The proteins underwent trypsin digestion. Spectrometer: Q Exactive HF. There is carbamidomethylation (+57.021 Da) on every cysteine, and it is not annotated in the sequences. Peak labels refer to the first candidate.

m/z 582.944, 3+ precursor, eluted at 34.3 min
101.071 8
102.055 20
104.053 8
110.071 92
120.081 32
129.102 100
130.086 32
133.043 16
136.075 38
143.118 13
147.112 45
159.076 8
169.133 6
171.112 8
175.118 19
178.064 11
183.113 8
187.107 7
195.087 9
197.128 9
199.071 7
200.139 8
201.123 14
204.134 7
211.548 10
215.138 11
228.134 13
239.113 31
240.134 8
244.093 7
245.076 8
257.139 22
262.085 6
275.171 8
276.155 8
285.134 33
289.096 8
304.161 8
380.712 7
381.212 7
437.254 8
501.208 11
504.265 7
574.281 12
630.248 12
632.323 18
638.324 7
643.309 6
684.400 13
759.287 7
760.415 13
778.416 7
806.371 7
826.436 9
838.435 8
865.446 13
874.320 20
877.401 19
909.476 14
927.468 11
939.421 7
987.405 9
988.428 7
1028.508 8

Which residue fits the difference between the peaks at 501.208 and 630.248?
Peak-to-peak difference 129.040; matches glutamate (E), residue mass 129.043.

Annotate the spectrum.
147.112  y1 +K
276.155  y2 +E
504.265  y4 +DL
632.323  y5 +Q
760.415  y6 +K
380.712  y6^2+
437.254  y7^2+ +L
285.134  b2 +HF
501.208  b4 +TD
630.248  b5 +E
759.287  b6 +E
874.320  b7 +D
987.405  b8 +L
129.102  y1-H2O
130.086  y1-NH3
257.139  a2
101.071  imm. Q
102.055  imm. E
110.071  imm. H
120.081  imm. F

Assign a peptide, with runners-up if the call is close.
HFTDEEDLKQDLEK
Chance of being right: 0.99

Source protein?
28 kDa heat- and acid-stable phosphoprotein-like (LOC116298913, A0A6P8I5Y7, Actinia tenebrosa), residues 18 to 31.

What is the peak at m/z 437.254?
m/z 437.254 is y7^2+: the last 7 residues (LKQDLEK), charge 2+.

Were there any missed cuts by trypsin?
No cut occurred after K9, so the count is 1.

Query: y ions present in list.
y1, y2, y4, y5, y6 and y7.